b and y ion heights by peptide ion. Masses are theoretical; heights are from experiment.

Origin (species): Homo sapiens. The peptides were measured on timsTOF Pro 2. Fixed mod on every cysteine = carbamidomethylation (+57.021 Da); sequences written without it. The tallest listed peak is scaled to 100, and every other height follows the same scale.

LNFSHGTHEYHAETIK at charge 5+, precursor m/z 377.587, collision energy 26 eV
147.1128 8 y1
260.1969 100 y2
361.2445 72 y3
431.2269 82 y7++
490.2871 35 y4
495.7482 71 y8++
561.3243 66 y5
564.2776 68 y9++
643.3122 35 y11++
698.3832 55 y6
755.3577 55 y13++
762.3367 7 b13++
861.4465 56 y7
990.4891 46 y8

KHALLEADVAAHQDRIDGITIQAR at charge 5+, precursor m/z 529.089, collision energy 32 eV
246.1561 73 y2
266.1612 80 b2
337.1983 66 b3
374.2146 59 y3
450.2823 46 b4
487.2987 38 y4
563.3664 39 b5
571.8356 58 y10++
588.3464 57 y5
629.3491 76 y11++
692.4090 55 b6
693.3784 82 y12++
758.4519 38 y7
761.9079 100 y13++
797.4265 76 y14++
832.9450 36 y15++
873.4789 6 y8
878.4730 31 b8
882.4792 58 y16++
939.9927 50 y17++
986.5629 33 y9
1119.6157 48 b11
1142.6641 36 y10
1234.1562 6 b23++

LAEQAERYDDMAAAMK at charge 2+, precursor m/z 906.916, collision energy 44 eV
278.1533 71 y2
349.1904 6 y3
491.2646 44 y5
513.2667 43 b5
622.3051 96 y6
642.3093 100 b6
737.3320 29 y7
798.4105 48 b7
852.3590 26 y8
1076.5007 50 b9
1191.5277 60 b10
1393.6052 44 b12
1464.6423 17 b13
1499.6617 6 y13

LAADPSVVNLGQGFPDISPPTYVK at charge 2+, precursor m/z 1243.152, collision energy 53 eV
654.3457 85 b7
704.3978 100 y6
791.4298 33 y7
904.5139 97 y8
1505.7634 10 y14

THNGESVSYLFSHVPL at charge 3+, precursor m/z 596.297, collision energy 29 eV
229.1547 41 y2
239.1139 47 b2
313.6301 47 b6++
350.1949 50 y6++
353.1568 29 b3
406.6803 53 b8++
410.1783 33 b4
488.2120 56 b9++
539.2208 30 b5
544.7540 43 b10++
552.3140 46 y5
626.2529 89 b6
699.3824 65 y6
725.3213 67 b7
730.3337 71 b13++
779.8679 100 b14++
812.3533 80 b8
812.4665 26 y7
975.4166 50 b9
975.5298 67 y8
1062.5619 53 y9
1088.5007 50 b10

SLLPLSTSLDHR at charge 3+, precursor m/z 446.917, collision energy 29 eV
312.1779 100 y2
464.7460 96 y8++
513.2723 54 y9++
540.2889 21 y4
569.8144 41 y10++
627.3209 30 y5
728.3686 36 y6
815.4006 4 y7
928.4847 47 y8
1025.5375 53 y9

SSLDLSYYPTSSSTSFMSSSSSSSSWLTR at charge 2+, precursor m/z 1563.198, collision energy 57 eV
389.2507 70 y3
516.2664 83 b5
575.3300 83 y4
603.2985 91 b6
662.3621 83 y5
749.3940 53 y6
766.3618 92 b7
836.4261 68 y7
923.4581 29 y8
929.4251 100 b8
1010.4902 53 y9
1026.4779 9 b9
1097.5222 9 y10
1127.5255 50 b10
1184.5542 61 y11
1271.5862 49 y12
1301.5896 69 b12
1402.6267 67 y13
1549.6952 64 y14
1576.7013 52 b15

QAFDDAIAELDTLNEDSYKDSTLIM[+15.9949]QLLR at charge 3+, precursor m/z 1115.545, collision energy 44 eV
347.1714 84 b3
462.1983 100 b4
577.2253 66 b5
648.2624 47 b6
676.3810 38 y5
761.3464 52 b7
789.4651 32 y6
792.4267 75 y13++
832.3835 38 b8
849.9402 100 y14++
902.5492 58 y7
914.4615 74 y15++
961.4261 31 b9
971.4830 42 y16++
1003.5969 32 y8
1074.5103 45 b10
1078.5488 76 y18++
1136.0623 68 y19++
1171.5189 37 b21++
1189.5371 37 b11
1192.6044 83 y20++
1257.1256 48 y21++
1292.6442 74 y22++
1349.1862 69 y23++
1384.7047 48 y24++
1442.2183 65 y25++
1608.7844 16 y28++